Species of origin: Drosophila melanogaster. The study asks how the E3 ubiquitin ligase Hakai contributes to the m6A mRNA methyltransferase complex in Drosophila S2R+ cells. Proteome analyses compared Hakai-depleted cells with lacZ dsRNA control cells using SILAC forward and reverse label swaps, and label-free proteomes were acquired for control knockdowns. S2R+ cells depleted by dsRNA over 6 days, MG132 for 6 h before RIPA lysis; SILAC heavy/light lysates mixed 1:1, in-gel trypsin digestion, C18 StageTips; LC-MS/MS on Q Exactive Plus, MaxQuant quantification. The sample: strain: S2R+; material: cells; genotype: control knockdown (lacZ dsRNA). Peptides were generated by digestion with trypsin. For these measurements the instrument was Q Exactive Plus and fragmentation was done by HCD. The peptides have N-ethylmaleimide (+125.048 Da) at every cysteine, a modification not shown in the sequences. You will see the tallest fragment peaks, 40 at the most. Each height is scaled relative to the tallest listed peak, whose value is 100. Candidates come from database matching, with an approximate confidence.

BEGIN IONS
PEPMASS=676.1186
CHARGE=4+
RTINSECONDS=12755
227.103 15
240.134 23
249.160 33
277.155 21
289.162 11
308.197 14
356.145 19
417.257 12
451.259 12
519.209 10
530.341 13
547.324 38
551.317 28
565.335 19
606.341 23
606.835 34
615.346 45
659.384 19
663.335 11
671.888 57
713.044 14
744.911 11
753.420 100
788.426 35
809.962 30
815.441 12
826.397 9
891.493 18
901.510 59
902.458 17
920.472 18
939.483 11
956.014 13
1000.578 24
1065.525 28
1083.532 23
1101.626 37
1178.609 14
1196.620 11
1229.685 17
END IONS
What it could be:
1. EKPPLPEEYIYLQTVLEELKNR [0.99]
Modifications: none; Molecular formula: C124H197N29O38; Theoretical neutral mass: 2700.4374 Da; Precursor error: +2.9 ppm; Share of listed intensity explained: 98%; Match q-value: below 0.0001; Taxon: Drosophila melanogaster; Residues whose order the peaks leave open: E1-K2, P3-L5, P6-E7, N21-R22
Fragment ions:
- 289.162: y2
- 417.257: y3
- 530.341: y4
- 659.384: y5
- 788.426: y6
- 901.510: y7
- 451.259: y7++
- 1000.578: y8
- 1101.626: y9
- 551.317: y9++
- 1229.685: y10
- 615.346: y10++
- 671.888: y11++
- 753.420: y12++
- 809.962: y13++
- 891.493: y14++
- 956.014: y15++
- 713.044: y17+++
- 815.441: y20+++
- 565.335: b5
- 920.472: b8
- 1083.532: b9
- 1196.620: b10
- 606.341: y10-H2O++
- 606.835: y10-NH3++
- 744.911: y12-NH3++
- 240.134: b2-H2O
- 547.324: b5-H2O
- 902.458: b8-H2O
- 1065.525: b9-H2O
- 1178.609: b10-H2O
- 227.103: internal-PE
- 249.160: internal-YI-CO
- 277.155: internal-YI
- 308.197: internal-PPL
- 356.145: internal-PEE
- 519.209: internal-PEEY
- 663.335: internal-PPLPEE